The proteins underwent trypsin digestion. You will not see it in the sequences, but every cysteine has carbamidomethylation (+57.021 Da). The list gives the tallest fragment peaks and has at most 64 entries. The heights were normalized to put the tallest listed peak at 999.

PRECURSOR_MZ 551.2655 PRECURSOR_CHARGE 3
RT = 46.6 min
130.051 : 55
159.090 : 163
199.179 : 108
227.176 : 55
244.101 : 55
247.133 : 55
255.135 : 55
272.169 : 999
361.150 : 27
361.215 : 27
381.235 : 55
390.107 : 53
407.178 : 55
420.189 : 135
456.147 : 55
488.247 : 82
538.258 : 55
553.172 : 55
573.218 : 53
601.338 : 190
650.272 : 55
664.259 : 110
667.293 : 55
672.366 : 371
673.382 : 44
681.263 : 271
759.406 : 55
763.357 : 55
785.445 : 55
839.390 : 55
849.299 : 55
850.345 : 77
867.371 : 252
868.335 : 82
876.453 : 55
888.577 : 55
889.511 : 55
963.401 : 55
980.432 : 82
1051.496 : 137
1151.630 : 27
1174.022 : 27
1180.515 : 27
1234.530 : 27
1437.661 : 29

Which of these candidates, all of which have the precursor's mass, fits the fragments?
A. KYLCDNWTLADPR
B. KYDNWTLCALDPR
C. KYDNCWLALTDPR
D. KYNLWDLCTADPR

KYDNCWLALTDPR, labeled C.

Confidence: 0.99
Peak assignments:
272.169 → y2 +PR
488.247 → y4 +TD
601.338 → y5 +L
672.366 → y6 +A
785.445 → y7 +L
407.178 → b3 +KYD
681.263 → b5 +NC
867.371 → b6 +W
980.432 → b7 +L
1051.496 → b8 +A
255.135 → y2-NH3
664.259 → b5-NH3
850.345 → b6-NH3
963.401 → b7-NH3
390.107 → DNC internal
553.172 → YDNC internal
159.090 → Imm-W